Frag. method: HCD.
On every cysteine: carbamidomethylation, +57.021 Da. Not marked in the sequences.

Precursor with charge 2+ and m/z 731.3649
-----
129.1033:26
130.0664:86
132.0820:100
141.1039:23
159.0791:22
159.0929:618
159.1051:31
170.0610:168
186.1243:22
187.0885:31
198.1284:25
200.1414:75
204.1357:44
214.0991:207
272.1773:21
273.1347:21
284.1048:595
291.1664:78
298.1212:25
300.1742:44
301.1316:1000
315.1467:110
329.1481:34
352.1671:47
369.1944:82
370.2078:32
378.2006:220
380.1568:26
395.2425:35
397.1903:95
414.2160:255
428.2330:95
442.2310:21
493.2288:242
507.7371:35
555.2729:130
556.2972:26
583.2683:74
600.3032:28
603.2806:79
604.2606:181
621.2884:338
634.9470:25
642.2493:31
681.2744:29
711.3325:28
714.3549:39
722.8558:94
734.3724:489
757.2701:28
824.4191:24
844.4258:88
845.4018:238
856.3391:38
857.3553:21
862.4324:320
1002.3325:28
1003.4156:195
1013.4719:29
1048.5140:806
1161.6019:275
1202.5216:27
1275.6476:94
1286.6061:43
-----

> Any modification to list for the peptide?
Nope.

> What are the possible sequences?
WNIWQIQDSSGK
Match confidence: 99%
Other contenders: none

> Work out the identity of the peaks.
y1-H2O = 129.1033; immonium W = 159.0929; y2-H2O = 186.1243; y2 = 204.1357; int IW-CO = 272.1773; a2 = 273.1347; b2-NH3 = 284.1048; y3 = 291.1664; int IW = 300.1742; b2 = 301.1316; int WQ = 315.1467; y4 = 378.2006; b3-NH3 = 397.1903; b3 = 414.2160; int IWQ = 428.2330; y5 = 493.2288; b4-NH3 = 583.2683; b4 = 600.3032; y6-H2O = 603.2806; y6-NH3 = 604.2606; y6 = 621.2884; b5-NH3 = 711.3325; precursor-NH3 2+ = 722.8558; y7 = 734.3724; b6-NH3 = 824.4191; y8-H2O = 844.4258; y8-NH3 = 845.4018; y8 = 862.4324; y9 = 1048.5140; y10 = 1161.6019; y11 = 1275.6476

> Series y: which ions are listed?
y2, y3, y4, y5, y6, y7, y8, y9, y10 and y11.

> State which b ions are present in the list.
b2, b3 and b4.